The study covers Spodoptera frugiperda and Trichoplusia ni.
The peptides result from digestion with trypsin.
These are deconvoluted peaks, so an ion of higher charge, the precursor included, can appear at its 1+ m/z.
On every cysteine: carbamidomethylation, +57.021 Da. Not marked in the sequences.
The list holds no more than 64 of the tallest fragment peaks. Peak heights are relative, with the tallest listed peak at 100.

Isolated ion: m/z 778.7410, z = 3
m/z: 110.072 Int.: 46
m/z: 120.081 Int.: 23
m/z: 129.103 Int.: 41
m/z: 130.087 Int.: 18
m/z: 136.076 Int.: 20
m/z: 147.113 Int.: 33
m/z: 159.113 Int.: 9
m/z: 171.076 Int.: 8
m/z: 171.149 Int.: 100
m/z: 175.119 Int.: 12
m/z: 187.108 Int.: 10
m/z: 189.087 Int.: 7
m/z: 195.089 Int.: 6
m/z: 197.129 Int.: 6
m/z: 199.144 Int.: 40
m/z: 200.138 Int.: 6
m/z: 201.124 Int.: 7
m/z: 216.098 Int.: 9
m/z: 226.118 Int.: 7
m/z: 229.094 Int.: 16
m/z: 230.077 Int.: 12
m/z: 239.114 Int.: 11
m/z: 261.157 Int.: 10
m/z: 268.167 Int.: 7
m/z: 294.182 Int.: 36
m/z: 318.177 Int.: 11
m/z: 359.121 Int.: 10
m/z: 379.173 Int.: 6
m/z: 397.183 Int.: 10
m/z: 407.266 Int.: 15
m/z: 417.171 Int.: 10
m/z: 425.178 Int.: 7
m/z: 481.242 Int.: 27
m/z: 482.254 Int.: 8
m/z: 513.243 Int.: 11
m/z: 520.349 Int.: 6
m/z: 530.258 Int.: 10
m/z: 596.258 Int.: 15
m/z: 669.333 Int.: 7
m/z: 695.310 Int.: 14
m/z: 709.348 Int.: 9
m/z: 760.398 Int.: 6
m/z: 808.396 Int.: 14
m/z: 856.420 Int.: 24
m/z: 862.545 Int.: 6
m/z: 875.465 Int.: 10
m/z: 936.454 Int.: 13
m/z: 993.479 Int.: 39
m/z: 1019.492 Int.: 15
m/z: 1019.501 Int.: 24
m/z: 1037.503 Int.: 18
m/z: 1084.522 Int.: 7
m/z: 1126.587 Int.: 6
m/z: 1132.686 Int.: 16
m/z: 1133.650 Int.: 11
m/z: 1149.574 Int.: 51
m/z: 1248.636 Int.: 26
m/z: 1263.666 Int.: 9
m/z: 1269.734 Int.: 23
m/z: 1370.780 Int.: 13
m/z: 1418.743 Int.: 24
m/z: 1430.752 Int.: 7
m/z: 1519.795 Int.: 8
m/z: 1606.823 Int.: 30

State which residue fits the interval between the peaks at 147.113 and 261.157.
The separation is 114.044, consistent with asparagine (N) at residue mass 114.043.

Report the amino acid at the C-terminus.
Lysine (K)

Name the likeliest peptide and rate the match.
VVSTNNLSTGLVGVHFIDYGNK
ID confidence: 99%

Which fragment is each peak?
{"110.072": "immonium H", "120.081": "immonium F", "129.103": "y1-H2O", "130.087": "y1-NH3", "136.076": "immonium Y", "147.113": "y1", "159.113": "internal VS-CO", "171.076": "internal ST-H2O", "171.149": "a2", "187.108": "internal VS", "189.087": "internal ST", "199.144": "b2", "201.124": "internal LS", "216.098": "internal TN", "229.094": "internal NN", "261.157": "y2", "268.167": "b3-H2O", "318.177": "y3", "417.171": "internal STNN", "481.242": "y4", "513.243": "internal HFID", "709.348": "y6", "760.398": "y14^2", "856.420": "y7", "993.479": "y8", "1149.574": "y10", "1248.636": "y11", "1418.743": "y13", "1519.795": "y14", "1606.823": "y15"}

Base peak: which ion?
It is a2 at m/z 171.149: the first 2 residues (VV), charge 1+, minus CO.

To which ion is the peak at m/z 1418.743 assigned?
The peak at m/z 1418.743 is y13: the last 13 residues (GLVGVHFIDYGNK), charge 1+.

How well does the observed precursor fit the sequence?
The error is -0.2 ppm relative to the theoretical m/z of 778.7411.

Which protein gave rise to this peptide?
Maternal protein tudor isoform X1 (LOC118272723, A0A9R0D980, Spodoptera frugiperda), residues 82 to 103; it is shared, with other genes numbering 1.